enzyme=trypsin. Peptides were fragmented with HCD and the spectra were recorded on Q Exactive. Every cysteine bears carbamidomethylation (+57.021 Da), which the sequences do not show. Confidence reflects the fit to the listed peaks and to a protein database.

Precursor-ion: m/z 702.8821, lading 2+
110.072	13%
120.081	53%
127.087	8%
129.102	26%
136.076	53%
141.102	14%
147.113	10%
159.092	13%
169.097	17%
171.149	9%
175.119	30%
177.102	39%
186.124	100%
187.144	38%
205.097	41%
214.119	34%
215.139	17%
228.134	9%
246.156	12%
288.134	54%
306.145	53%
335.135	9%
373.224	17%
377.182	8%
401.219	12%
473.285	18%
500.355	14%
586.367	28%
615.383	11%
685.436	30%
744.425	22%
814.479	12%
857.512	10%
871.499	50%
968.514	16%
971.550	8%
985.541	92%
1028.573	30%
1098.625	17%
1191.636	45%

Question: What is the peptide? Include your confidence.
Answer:
1. NVYGNIEDIIVR	good

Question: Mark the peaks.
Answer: 175.119 [y1] | 500.355 [y4] | 615.383 [y5] | 744.425 [y6] | 857.512 [y7] | 971.550 [y8] | 1028.573 [y9] | 1191.636 [y10] | 214.119 [b2] | 377.182 [b3] | 186.124 [a2] | 335.135 [int. YGN] | 136.076 [immonium Y]
Probably co-isolated: GFTINGEVLNLAR [z=2] - 205.097 [b2] | 246.156 [y2] | 306.145 [b3] | 473.285 [y4] | 586.367 [y5] | 685.436 [y6] | 814.479 [y7] | 871.499 [y8] | 985.541 [y9] | 1098.625 [y10]